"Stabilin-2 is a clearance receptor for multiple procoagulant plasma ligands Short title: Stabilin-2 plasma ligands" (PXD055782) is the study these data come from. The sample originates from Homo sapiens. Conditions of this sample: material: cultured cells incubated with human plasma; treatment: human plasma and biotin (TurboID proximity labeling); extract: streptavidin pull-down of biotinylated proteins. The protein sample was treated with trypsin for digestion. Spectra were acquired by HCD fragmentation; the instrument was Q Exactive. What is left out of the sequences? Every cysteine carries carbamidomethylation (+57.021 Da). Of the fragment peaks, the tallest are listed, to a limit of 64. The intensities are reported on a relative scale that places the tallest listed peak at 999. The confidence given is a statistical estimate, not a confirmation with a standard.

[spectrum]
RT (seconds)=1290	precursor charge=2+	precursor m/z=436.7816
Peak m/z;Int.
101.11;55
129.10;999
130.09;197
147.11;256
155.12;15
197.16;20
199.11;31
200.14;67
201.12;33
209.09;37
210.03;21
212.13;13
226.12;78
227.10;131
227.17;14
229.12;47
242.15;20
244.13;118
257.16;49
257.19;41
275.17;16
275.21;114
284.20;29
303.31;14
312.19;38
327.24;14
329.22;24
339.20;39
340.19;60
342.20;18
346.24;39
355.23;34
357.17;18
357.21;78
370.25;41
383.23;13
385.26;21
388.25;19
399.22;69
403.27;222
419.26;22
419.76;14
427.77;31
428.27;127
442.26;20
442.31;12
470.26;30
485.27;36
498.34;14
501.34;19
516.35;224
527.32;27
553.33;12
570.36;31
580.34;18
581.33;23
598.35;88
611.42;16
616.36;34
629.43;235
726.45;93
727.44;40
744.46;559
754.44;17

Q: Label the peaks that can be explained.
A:
- 101.11: a1
- 129.10: y1-H2O
- 130.09: y1-NH3
- 147.11: y1
- 200.14: int. AK
- 201.12: int. DI-CO
- 226.12: b2-H2O
- 227.10: b2-NH3
- 227.17: int. IL
- 229.12: int. DI
- 242.15: int. LGA
- 244.13: b2
- 257.16: int. GAK
- 275.21: y2
- 284.20: int. ILG
- 329.22: a3
- 339.20: b3-H2O
- 340.19: b3-NH3
- 342.20: int. DIL
- 346.24: y3
- 355.23: int. ILGA
- 357.21: b3
- 370.25: int. LGAK
- 385.26: y4-H2O
- 399.22: int. DILG
- 403.27: y4
- 427.77: parent-H2O++
- 428.27: parent-NH3++
- 516.35: y5
- 527.32: b5
- 570.36: a6
- 580.34: b6-H2O
- 581.33: b6-NH3
- 598.35: b6
- 629.43: y6
- 726.45: b7
- 744.46: y7

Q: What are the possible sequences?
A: KDILGAKK 99%

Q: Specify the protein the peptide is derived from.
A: Protein O-mannosyl-transferase TMTC3 (TMTC3, Q6ZXV5), residues 752 to 759.

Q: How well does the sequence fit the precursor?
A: The calculated value is m/z 436.7818, and the resulting error is -0.5 ppm.